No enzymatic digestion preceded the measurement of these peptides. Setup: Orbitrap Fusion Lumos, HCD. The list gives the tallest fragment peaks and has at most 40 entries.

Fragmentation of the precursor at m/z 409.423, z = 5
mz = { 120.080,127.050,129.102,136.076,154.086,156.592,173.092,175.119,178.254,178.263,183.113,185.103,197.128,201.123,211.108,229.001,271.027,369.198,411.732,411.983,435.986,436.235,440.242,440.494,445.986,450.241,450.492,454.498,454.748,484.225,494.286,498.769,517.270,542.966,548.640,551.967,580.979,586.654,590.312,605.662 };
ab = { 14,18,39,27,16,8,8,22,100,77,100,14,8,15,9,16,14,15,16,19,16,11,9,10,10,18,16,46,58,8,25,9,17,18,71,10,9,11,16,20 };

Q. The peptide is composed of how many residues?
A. 17 amino acid residues.

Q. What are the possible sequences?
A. EVGNYKRTVKRIDDGHR
Conf.: confident
Could also be: nothing close

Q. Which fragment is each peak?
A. immonium Y = 136.076, y(2) 2+ = 156.592, y(1) = 175.119, y(3) 2+ = 185.103, a(2) = 201.123, b(2)-H2O = 211.108, y(3) = 369.198, y(4) = 484.225, y(12) 3+ = 494.286, y(8) 2+ = 498.769, y(13) 3+ = 548.640, y(14) 3+ = 586.654, y(10)-NH3 2+ = 590.312, y(15) 3+ = 605.662